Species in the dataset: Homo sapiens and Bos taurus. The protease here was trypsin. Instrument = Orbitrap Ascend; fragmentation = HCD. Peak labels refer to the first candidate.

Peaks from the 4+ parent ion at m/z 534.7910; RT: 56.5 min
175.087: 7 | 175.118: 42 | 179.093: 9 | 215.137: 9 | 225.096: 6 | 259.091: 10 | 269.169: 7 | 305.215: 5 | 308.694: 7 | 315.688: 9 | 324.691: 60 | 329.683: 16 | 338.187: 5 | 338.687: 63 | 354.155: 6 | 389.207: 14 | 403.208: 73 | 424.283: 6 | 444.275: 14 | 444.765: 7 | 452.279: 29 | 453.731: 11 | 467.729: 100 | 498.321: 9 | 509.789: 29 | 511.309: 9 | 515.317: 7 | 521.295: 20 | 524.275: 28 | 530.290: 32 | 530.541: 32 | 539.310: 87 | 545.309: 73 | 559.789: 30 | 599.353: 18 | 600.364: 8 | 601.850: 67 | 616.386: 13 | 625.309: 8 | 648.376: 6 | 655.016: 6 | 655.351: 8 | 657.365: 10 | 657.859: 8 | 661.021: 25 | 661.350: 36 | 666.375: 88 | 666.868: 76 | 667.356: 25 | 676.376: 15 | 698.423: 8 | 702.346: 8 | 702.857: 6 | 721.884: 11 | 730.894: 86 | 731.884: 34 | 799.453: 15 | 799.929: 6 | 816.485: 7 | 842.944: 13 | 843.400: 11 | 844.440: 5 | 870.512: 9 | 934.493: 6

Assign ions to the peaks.
175.118 y1 | 616.386 y5 | 308.694 y5²⁺ | 444.275 y8²⁺ | 509.789 y9²⁺ | 545.309 y10²⁺ | 601.850 y11²⁺ | 666.375 y12²⁺ | 730.894 y13²⁺ | 842.944 y15²⁺ | 452.279 b1 | 539.310 b2 | 676.376 b3 | 338.687 b3²⁺ | 403.208 b4²⁺ | 467.729 b5²⁺ | 524.275 b6²⁺ | 559.789 b7²⁺ | 625.309 b8²⁺ | 599.353 y5-NH3 | 698.423 y6-NH3 | 870.512 y8-NH3 | 657.365 y12-H2O²⁺ | 657.859 y12-NH3²⁺ | 721.884 y13-H2O²⁺ | 521.295 b2-H2O | 329.683 b3-H2O²⁺ | 702.346 b10-H2O²⁺ | 424.283 a1 | 511.309 a2 | 648.376 a3 | 530.290 precursor-H2O⁴⁺ | 530.541 precursor-NH3⁴⁺ | 225.096 internal-SH | 259.091 internal-EE | 305.215 intact tag

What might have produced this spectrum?
1. [+304.2071]-FSHEEIAMATVTALRR: almost certain

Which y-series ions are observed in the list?
y1, y5, y8, y9, y10, y11, y12, y13 and y15.

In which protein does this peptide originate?
Fructose-bisphosphate aldolase A (ALDOA, P04075, Homo sapiens), residues 244 to 259.